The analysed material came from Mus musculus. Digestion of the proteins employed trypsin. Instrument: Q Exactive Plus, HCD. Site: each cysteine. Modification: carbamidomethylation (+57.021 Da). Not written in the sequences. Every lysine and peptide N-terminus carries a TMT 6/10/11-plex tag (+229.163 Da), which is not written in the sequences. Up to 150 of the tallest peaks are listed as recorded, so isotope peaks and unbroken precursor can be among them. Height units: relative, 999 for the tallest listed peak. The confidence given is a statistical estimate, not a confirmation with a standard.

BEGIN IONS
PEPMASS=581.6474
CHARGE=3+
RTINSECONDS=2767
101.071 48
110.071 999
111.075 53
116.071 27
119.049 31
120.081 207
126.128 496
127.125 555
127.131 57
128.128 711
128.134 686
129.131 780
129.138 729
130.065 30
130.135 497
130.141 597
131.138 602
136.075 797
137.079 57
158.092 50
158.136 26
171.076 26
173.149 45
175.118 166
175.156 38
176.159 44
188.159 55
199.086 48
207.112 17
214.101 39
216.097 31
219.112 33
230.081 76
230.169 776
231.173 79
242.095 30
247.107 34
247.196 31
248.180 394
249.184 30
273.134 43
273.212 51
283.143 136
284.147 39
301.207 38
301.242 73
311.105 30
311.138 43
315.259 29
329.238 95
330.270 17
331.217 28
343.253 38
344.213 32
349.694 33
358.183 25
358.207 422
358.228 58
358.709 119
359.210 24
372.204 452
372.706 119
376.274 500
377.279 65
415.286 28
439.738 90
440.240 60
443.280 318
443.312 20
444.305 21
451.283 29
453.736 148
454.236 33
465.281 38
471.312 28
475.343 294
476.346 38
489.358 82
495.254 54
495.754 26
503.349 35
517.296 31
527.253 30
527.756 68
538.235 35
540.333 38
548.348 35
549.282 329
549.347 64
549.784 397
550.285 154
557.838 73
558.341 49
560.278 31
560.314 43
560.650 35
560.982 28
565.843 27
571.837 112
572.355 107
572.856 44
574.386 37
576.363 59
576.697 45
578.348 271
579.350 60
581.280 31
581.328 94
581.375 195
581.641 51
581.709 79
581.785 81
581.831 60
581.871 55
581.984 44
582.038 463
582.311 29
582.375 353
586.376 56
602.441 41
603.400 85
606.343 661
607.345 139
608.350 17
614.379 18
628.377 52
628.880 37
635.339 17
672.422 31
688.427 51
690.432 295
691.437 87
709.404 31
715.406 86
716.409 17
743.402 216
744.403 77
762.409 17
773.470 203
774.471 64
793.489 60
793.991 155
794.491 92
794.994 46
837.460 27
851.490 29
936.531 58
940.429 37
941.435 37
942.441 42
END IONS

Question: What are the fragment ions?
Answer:
  376.274 y1+ +K
  475.343 y2+ +V
  603.400 y3+ +Q
  690.432 y4+ +S
  837.460 y5+ +M[+15.9949]
  329.238 b1+ +V
  443.280 b2+ +N
  606.343 b3+ +Y
  743.402 b4+ +H
  372.204 b4++
  453.736 b5++ +Y
  527.253 b6++ +M[+15.9949]
  586.376 y3-NH3+
  672.422 y4-H2O+
  773.470 y5-CH4SO+
  936.531 y6-CH4SO+
  301.242 a1+
  415.286 a2+
  578.348 a3+
  715.406 a4+
  560.314 prec-CH4SO+++
  216.097 int(SQ)
  311.105 int(YM[+15.9949])
  101.071 Q immonium
  110.071 H immonium
  136.075 Y immonium
  230.169 tag ion
  126.128 reporter ion
  127.125 reporter ion
  127.131 reporter ion
  128.128 reporter ion
  128.134 reporter ion
  129.131 reporter ion
  129.138 reporter ion
  130.135 reporter ion
  130.141 reporter ion
  131.138 reporter ion
  111.075 H immonium isotope
  137.079 Y immonium isotope
  231.173 tag ion isotope
  372.706 b4++ isotope
  377.279 y1+ isotope
  454.236 b5++ isotope
  476.346 y2+ isotope
  560.650 prec-CH4SO+++ isotope
  560.982 prec-CH4SO+++ 2nd isotope
  579.350 a3+ isotope
  607.345 b3+ isotope
  608.350 b3+ 2nd isotope
  691.437 y4+ isotope
  716.409 a4+ isotope
  744.403 b4+ isotope
  774.471 y5-CH4SO+ isotope

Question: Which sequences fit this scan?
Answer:
- VNYHYM[+15.9949]SQVK | 0.99

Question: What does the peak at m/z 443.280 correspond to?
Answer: The m/z 443.280 peak is b2+, meaning the first 2 residues (VN), charge 1+.